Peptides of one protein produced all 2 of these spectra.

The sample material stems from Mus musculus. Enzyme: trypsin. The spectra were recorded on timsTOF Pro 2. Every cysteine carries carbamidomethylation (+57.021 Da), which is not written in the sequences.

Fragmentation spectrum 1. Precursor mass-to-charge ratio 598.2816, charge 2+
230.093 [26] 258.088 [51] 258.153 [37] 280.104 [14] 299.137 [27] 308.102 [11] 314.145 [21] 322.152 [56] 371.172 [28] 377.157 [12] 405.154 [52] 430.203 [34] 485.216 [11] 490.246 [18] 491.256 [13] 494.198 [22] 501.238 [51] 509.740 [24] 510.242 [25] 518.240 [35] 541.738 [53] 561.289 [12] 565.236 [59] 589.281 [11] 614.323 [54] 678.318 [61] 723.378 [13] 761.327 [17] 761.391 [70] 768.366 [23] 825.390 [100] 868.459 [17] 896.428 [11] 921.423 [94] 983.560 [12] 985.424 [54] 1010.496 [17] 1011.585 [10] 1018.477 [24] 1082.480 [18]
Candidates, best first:
1) IPCFLAGDM[Oxidation]R (near certain, 99%)
Identified fragments: 258.153 is y2-CH4SO, 322.152 is y2, 371.172 is b3, 405.154 is PCF internal, 430.203 is y4-CH4SO, 490.246 is a4, 494.198 is y4, 501.238 is y5-CH4SO, 509.740 is y9-CH4SO++, 510.242 is y9-CH4SO++ isotope, 518.240 is b4, 541.738 is y9++, 565.236 is y5, 589.281 is prec-H2O++, 614.323 is y6-CH4SO, 678.318 is y6, 761.391 is y7-CH4SO, 825.390 is y7, 921.423 is y8-CH4SO, 985.424 is y8, 1018.477 is y9-CH4SO, 1082.480 is y9

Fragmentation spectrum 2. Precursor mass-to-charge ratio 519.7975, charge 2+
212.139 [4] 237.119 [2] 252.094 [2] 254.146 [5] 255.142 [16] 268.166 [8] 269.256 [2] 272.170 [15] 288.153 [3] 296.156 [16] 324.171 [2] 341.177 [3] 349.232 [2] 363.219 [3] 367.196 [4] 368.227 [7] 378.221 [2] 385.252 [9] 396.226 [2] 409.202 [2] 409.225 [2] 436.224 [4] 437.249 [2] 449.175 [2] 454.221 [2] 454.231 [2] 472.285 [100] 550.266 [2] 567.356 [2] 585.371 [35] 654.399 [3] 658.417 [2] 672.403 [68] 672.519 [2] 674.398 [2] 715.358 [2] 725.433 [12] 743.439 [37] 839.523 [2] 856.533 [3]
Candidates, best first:
1) [Gln->pyro-Glu]-QALASISLPR (near certain, 99%)
Identified fragments: 255.142 is y2-NH3, 268.166 is a3, 272.170 is y2, 288.153 is SIS internal, 296.156 is b3, 363.219 is y7-H2O++, 367.196 is b4, 368.227 is y3-NH3, 385.252 is y3, 436.224 is b5-H2O, 454.231 is b5, 472.285 is y4, 567.356 is y5-H2O, 585.371 is y5, 654.399 is y6-H2O, 672.403 is y6, 725.433 is y7-H2O, 743.439 is y7, 856.533 is y8

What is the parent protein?
Myeloperoxidase (Mpo, P11247).

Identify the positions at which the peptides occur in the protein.
IPCFLAGDMR (370-379), QALASISLPR (666-675).

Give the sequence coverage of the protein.
covered=20; length=718 residues; coverage=3%